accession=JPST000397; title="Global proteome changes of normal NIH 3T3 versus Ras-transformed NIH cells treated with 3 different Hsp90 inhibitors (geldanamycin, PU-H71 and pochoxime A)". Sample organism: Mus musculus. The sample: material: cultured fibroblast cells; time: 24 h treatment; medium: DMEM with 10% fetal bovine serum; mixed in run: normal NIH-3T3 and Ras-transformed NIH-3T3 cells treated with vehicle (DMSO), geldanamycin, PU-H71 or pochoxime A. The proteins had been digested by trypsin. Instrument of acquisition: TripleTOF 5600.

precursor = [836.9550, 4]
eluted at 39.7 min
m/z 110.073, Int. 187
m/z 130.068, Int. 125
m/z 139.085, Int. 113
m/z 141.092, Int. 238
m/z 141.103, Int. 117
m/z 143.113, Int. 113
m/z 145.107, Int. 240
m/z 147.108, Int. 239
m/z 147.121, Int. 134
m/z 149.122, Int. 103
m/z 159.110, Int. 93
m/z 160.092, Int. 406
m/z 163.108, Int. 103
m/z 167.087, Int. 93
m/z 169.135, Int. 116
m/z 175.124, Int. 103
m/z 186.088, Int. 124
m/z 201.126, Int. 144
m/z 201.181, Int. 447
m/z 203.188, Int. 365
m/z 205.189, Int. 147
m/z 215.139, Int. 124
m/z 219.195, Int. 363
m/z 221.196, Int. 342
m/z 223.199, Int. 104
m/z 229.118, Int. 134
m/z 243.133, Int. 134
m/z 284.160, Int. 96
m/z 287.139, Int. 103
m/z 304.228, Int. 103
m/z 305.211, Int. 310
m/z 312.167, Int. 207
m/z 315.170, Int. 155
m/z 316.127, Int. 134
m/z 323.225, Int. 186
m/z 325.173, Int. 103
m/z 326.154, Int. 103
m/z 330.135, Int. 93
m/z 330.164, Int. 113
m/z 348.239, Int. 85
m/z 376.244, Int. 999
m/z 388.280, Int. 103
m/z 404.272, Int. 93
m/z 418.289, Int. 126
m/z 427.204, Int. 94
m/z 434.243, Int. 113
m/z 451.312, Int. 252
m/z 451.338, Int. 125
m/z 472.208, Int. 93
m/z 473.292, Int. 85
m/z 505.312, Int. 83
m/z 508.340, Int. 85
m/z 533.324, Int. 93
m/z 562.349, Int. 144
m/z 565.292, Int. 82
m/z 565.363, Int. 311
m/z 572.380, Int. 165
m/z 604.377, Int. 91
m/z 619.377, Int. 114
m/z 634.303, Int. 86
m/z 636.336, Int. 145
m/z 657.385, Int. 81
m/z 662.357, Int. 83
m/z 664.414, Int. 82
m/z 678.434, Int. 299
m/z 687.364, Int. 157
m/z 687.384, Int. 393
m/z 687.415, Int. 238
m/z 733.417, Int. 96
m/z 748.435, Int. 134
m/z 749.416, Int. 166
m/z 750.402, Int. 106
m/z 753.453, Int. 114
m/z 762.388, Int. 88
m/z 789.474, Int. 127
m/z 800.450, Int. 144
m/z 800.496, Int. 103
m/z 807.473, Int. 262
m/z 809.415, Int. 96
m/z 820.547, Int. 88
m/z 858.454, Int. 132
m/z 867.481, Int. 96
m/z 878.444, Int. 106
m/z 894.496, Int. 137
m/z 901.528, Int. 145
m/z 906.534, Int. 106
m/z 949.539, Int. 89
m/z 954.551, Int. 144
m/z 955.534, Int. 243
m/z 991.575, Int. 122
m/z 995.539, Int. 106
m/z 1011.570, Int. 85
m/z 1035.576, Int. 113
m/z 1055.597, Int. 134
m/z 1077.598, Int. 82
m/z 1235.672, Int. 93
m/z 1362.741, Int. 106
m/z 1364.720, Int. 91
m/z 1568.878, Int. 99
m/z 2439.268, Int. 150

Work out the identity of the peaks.
451.31  y1
565.36  y2
678.43  y3
807.47  y4
1235.67  y8
1364.72  y9
376.24  b1
572.38  b3
800.50  b5
901.53  b6
1362.74  b10
2439.27  b16
789.47  y4-H2O
330.16  internal-DIT
305.21  cleaved tag

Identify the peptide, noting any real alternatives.
* (itraq8)-APVDITGQFEK(itraq8)WEAEEVELNK(itraq8) (prob. 99%)

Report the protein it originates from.
Cysteine--tRNA ligase, cytoplasmic (Cars1, Q9ER72), residues 555 to 575.

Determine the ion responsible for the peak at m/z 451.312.
m/z 451.312 is identified as y1, representing the last residue (K), charge 1+.